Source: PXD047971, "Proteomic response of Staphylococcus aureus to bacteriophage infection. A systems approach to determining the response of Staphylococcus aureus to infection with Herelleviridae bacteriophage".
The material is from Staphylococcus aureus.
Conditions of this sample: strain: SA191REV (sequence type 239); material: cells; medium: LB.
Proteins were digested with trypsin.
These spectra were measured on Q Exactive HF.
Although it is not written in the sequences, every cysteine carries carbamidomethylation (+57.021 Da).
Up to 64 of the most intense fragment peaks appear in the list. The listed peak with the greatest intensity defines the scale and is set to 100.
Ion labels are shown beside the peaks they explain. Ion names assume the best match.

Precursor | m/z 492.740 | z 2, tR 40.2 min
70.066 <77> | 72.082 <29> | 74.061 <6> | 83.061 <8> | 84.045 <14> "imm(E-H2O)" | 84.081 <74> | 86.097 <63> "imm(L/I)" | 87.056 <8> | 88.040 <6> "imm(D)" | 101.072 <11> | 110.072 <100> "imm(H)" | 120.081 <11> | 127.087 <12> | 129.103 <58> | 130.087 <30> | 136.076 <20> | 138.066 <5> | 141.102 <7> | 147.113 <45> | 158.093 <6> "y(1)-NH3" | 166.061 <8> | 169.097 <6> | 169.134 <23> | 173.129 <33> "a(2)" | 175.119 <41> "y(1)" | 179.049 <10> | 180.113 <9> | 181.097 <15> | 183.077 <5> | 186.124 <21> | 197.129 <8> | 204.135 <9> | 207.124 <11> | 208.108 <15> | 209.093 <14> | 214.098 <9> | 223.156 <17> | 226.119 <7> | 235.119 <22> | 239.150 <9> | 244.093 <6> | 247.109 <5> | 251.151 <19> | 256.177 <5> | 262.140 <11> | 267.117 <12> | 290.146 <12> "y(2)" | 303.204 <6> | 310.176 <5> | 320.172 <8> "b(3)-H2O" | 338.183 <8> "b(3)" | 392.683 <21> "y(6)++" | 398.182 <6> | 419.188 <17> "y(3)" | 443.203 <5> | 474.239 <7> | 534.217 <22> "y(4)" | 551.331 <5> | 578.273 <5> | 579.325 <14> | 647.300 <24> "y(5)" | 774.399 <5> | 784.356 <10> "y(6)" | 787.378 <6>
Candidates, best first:
1) SIHLDEDR	very strong
Molecular formula: C40H65N13O16
Monoisotopic mass: 983.4672 Da
Intensity explained: 34%
Cleavages seen: 6 of 7
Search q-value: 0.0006
From protein: Ribose-phosphate pyrophosphokinase (prs, P65236)
Precursor neutral mass: 983.465 Da
Peptide ends: one end was not made by the enzyme
Stretches of unproven order: S1-I2